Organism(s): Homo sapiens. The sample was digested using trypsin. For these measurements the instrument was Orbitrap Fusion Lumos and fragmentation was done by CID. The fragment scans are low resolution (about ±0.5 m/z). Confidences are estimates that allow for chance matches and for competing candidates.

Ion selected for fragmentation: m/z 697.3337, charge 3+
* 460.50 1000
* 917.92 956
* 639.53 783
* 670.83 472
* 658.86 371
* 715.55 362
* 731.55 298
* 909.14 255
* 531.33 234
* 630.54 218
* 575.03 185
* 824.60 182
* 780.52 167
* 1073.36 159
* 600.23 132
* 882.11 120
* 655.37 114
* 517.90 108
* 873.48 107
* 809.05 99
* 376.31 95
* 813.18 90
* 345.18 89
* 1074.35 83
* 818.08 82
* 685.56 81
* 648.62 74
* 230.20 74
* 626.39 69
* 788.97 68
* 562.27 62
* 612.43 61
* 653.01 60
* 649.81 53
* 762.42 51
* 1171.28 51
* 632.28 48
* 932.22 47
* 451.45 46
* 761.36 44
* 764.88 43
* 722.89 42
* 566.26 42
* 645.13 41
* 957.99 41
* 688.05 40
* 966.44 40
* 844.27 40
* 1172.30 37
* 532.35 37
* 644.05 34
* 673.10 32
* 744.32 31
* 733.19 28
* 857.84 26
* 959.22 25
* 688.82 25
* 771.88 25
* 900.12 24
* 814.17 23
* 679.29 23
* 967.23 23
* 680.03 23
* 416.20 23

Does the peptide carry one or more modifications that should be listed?
Yes - a TMT 6/10/11-plex tag on the N-terminus, phosphorylation on S4, a TMT 6/10/11-plex tag on K9 and a TMT 6/10/11-plex tag on K12.

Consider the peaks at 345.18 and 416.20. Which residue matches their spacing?
Peak-to-peak difference 71.02; matches alanine (A), residue mass 71.04.

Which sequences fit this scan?
(tmt)-DADS(ph)DENDK(tmt)GEK(tmt) [confident, 99%]

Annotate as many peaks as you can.
b1 (345.18); y1 (376.31); b2 (416.20); y4^2 (460.50); y5^2 (517.90); b3 (531.33); b3+i (532.35); y3 (562.27); y6^2 (575.03); b4-H3PO4 (600.23); y7-H2O^2 (630.54); y7^2 (639.53); b5-H3PO4 or b9-H3PO4^2 (715.55); y9-H3PO4^2 (731.55); b10-H3PO4^2 (744.32); b9^2 (764.88); y9^2 (780.52); y10-H3PO4^2 (788.97); b11-H3PO4^2 (809.05); b5 (813.18); b5+i (814.17); y11-H3PO4^2 (824.60); b6-H3PO4 (844.27); b11^2 (857.84); y11^2 (873.48); b8-H3PO4 (1073.36); b8-H3PO4+i (1074.35); b8 (1171.28); b8+i (1172.30)

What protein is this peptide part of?
Pumilio homolog 1 (PUM1, Q14671), residues 244 to 255.

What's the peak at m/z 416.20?
For m/z 416.20, the assignment is b2: the first 2 residues (DA), charge 1+.

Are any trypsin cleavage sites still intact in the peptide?
Uncut after K9; total 1.